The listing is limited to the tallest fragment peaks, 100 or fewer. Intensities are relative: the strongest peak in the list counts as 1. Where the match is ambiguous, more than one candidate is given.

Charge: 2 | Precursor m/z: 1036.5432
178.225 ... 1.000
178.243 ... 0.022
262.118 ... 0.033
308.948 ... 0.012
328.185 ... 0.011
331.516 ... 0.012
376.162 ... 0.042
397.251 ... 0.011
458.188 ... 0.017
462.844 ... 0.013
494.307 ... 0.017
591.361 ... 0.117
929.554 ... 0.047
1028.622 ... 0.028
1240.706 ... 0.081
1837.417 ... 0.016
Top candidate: NFNIDDLPDVPAGLPPHLK - 0.90
Monoisotopic mass: 2071.0738 Da
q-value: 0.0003
Observed mass: 2071.072 Da
Peaks accounted for: 262.118 = b2, 376.162 = b3, 397.251 = y3, 458.188 = internal NIDD, 494.307 = y4, 591.361 = y5, 929.554 = y9, 1028.622 = y10, 1240.706 = y12

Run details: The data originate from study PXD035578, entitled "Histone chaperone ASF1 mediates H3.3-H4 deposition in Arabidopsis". The sample was obtained from Arabidopsis thaliana. The sample: strain: Col-0; method: IP-MS, 140 min gradient, Orbitrap. Enzyme: trypsin. The method of fragmentation was HCD.